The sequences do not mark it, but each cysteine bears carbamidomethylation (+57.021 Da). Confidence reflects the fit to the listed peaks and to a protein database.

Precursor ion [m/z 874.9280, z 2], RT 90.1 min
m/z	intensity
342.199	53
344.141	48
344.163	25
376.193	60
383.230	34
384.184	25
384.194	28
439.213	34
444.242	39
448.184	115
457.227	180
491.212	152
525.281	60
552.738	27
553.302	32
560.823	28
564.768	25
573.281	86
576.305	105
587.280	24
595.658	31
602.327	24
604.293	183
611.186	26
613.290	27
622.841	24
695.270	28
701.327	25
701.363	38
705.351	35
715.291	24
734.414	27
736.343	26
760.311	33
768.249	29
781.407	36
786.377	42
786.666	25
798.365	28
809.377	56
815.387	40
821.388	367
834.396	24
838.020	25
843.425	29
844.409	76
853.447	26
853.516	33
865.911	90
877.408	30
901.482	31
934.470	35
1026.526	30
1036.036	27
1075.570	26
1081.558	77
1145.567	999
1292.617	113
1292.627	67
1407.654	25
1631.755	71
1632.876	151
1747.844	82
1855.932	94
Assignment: LDLDFPNLPYLM(ox)D(-h2o)GK (fairly high, 85%); else something unlisted (very low, 15%)
Mass error: -4.4 ppm; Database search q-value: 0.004; Protein's organism: Bos taurus
What each peak is:
b3: 342.199
internal DLD: 344.141
y4-CH4SO: 384.184
b4-H2O: 439.213
y4: 448.184
b4: 457.227
internal DLDF: 491.212
y10-NH3++: 564.768
y10++: 573.281
b5: 604.293
b7-NH3: 798.365
y14-H2O++: 809.377
b7: 815.387
y7: 821.388
parent-H2O++: 865.911
y8: 934.470
y10-CH4SO: 1081.558
y10: 1145.567
y11: 1292.627
y12: 1407.654

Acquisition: Organism of origin: Bos taurus. Recorded for this sample: material: pool of 4 embryos; time: 4-6 cell stage. Protease used: trypsin. Mass spectrometer used: timsTOF.